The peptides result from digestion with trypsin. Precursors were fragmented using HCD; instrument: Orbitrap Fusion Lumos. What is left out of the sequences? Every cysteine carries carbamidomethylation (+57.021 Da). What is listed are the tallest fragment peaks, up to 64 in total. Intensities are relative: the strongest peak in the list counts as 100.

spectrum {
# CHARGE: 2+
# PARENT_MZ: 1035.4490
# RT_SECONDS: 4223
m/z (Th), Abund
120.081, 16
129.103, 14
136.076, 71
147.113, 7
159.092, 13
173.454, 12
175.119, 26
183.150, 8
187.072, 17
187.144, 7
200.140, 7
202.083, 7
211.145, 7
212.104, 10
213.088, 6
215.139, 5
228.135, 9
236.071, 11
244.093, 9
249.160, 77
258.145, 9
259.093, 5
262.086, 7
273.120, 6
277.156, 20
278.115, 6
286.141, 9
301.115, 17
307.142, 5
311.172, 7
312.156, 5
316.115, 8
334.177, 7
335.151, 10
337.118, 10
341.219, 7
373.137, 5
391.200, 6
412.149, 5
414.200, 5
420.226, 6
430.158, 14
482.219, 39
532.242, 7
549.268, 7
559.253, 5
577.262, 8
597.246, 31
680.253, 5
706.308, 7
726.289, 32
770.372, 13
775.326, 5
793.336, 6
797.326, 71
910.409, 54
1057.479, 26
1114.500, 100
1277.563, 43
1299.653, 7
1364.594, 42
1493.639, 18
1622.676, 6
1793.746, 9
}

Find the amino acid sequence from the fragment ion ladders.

The precursor at m/z 1035.4490 with charge 2+ has a neutral mass of 2068.883 Da.

Starting from water plus a proton (19.018), the y series reads from the C-terminus:
y1 175.119: +156.101 = R
y2 335.151: +160.032 = C(+57.02)
y3 482.219: +147.068 = F
y4 597.246: +115.027 = D
y5 726.289: +129.043 = E
y6 797.326: +71.037 = A
y7 910.409: +113.083 = L/I
y8 1057.479: +147.070 = F
y9 1114.500: +57.021 = G
y10 1277.563: +163.063 = Y
y11 1364.594: +87.031 = S
y12 1493.639: +129.045 = E
y13 1622.676: +129.037 = E
y? 1793.746: +171.070 = possibly G + N
Remaining mass between the last y ion and MH+: 276.14 = possibly L/I + Y

Start at 1.007 (a proton) and follow the b series from the N-terminus:
b2 277.156: +276.149 = possibly L/I + Y
b3 334.177: +57.021 = G
b4 391.200: +57.023 = G
b? 577.262: +186.062 = possibly W, or A + D, or E + G
b? 706.308: +129.046 = E
b? 793.336: +87.028 = S

From b 391.200, y 1622.676 and the neutral mass: 57.02 = G

Result: [gap 276.149]GGGEESYGFLAEDFCR, incomplete where a mass is shown. Any L could be I.

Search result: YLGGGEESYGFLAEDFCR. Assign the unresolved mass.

- YL: calculated 276.147, observed 276.149
Whole peptide: calculated 2068.884 Da, measured 2068.883.

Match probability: 99%
Peak labels: y(1) at 175.119; y(2) at 335.151; y(3) at 482.219; y(4) at 597.246; y(5) at 726.289; y(6) at 797.326; y(7) at 910.409; y(8) at 1057.479; y(9) at 1114.500; y(10) at 1277.563; y(11) at 1364.594; y(12) at 1493.639; y(13) at 1622.676; y(16) at 1793.746; b(2) at 277.156; b(3) at 334.177; b(4) at 391.200; b(6) at 577.262; b(7) at 706.308; b(8) at 793.336; b(6)-H2O at 559.253; b(8)-H2O at 775.326; a(2) at 249.160; a(6) at 549.268; int. GE at 187.072; int. LGG at 228.135; int. GGE at 244.093; int. EE at 259.093; int. GGGE at 301.115; int. GEE at 316.115; int. GGEE at 373.137; immonium F at 120.081; immonium Y at 136.076